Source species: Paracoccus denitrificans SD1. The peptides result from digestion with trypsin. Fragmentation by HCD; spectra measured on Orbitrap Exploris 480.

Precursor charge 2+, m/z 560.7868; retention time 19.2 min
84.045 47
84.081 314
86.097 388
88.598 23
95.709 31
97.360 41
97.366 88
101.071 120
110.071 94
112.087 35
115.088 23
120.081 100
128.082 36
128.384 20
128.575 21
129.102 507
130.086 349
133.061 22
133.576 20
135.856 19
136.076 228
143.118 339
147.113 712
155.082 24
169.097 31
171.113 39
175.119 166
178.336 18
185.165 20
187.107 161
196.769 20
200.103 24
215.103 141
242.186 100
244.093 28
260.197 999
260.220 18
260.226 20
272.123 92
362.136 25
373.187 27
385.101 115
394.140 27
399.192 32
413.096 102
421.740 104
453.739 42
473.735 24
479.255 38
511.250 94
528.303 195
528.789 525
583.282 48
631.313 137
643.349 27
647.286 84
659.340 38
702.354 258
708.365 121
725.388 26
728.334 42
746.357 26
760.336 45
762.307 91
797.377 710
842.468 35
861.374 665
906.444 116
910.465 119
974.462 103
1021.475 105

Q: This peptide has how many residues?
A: It has 9 residues.

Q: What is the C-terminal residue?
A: Lysine [K].

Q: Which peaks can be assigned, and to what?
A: [(84.08, "imm(K-NH3)"), (86.10, "imm(L/I)"), (112.09, "imm(R-NH3)"), (129.10, "y1-H2O"), (130.09, "y1-NH3"), (147.11, "y1"), (187.11, "a2"), (215.10, "b2"), (242.19, "y2-H2O"), (260.20, "y2"), (362.14, "b3"), (421.74, "y7-CH4SO^2"), (453.74, "y7^2"), (479.26, "y8-CH4SO^2"), (511.25, "y8^2"), (528.79, "precursor-CH4SO^2"), (728.33, "b6-H2O"), (746.36, "b6"), (797.38, "b7-CH4SO"), (842.47, "y7-CH4SO"), (861.37, "b7"), (910.47, "b8-CH4SO"), (974.46, "b8")]

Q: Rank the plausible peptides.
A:
- VDM[Oxidation]IRDDIK (0.99)
Likely also present: VDGFAAQQER (2+, m/z 560.77): y1 175.12, b3 272.12, y5 631.31, y6 702.35, y8 906.44, y9 1021.48